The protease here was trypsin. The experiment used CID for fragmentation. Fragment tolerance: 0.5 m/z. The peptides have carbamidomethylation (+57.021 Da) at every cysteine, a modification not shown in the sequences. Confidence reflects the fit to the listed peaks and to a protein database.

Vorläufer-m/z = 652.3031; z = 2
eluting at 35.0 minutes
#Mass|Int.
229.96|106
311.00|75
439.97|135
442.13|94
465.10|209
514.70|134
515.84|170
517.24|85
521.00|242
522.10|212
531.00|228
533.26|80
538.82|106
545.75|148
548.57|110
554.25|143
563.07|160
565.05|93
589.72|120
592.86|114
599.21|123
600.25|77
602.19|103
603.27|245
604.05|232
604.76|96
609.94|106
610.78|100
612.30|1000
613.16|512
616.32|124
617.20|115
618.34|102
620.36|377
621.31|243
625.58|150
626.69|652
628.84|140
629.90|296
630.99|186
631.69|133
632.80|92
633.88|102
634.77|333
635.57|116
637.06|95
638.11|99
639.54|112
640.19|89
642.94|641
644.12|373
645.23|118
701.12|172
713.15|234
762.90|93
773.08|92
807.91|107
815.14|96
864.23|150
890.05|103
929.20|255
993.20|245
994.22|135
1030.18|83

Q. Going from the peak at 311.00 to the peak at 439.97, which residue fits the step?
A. A residue mass of 129.04, that of glutamate (E), matches the observed gap of 128.97.

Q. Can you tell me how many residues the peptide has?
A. 10 amino acid residues.

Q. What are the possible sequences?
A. YM(+15.99)EYAVQVER
Assignment confidence: near certain

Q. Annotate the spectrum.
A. y4 at 531.00 | y6 at 701.12 | y7 at 864.23 | y8 at 993.20 | b2 at 311.00 | b3 at 439.97 | b6 at 773.08 | parent-H2O^2 at 642.94 | y8 13C at 994.22

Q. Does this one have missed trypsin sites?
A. It has none.